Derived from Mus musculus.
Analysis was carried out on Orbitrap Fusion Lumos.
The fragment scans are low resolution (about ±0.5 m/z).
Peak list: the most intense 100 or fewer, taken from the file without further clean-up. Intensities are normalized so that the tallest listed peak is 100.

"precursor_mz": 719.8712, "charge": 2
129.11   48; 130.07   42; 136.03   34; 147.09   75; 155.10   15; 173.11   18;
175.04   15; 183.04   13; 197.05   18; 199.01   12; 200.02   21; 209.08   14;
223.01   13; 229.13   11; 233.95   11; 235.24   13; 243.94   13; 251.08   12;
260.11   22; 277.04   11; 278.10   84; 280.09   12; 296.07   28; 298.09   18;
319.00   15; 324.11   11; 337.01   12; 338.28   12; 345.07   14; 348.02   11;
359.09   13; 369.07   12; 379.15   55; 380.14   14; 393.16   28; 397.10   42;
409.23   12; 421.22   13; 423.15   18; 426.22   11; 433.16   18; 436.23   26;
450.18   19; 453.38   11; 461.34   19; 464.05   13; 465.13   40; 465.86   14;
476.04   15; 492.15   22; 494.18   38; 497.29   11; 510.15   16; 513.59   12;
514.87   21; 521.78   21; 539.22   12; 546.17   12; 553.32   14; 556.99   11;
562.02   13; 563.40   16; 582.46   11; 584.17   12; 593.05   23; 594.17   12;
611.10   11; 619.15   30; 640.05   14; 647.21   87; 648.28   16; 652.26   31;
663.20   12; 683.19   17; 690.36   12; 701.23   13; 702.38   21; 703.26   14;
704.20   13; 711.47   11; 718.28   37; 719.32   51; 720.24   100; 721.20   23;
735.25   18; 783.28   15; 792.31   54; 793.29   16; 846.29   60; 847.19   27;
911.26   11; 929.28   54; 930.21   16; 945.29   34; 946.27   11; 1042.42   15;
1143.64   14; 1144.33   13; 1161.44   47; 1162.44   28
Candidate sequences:
  (-17.03)-QIATLHAQVTDMK [almost certain, 99%]
Explained intensity: 48%
Bonds covered: 9 of 12
Measured neutral mass: 1437.728 Da
Order taken from the database: Q1-A3, A7-Q8
Annotated peaks: 147.09: y1 | 278.10: y2 | 393.16: y3 | 494.18: y4 | 593.05: y5 | 792.31: y7 | 929.28: y8 | 465.13: y8++ | 1042.42: y9 | 521.78: y9++ | 296.07: b3 | 397.10: b4 | 510.15: b5 | 647.21: b6 | 846.29: b8 | 945.29: b9 | 1161.44: b11 | 129.11: y1-H2O | 260.11: y2-H2O | 379.15: b4-H2O | 492.15: b5-H2O | 701.23: b7-NH3 | 197.05: a2 | 369.07: a4 | 1143.64: y10 or b11-H2O | 594.17: y5 M+1 | 648.28: b6 M+1 | 793.29: y7 M+1 | 847.19: b8 M+1 | 930.21: y8 M+1 | 946.27: b9 M+1 | 1162.44: b11 M+1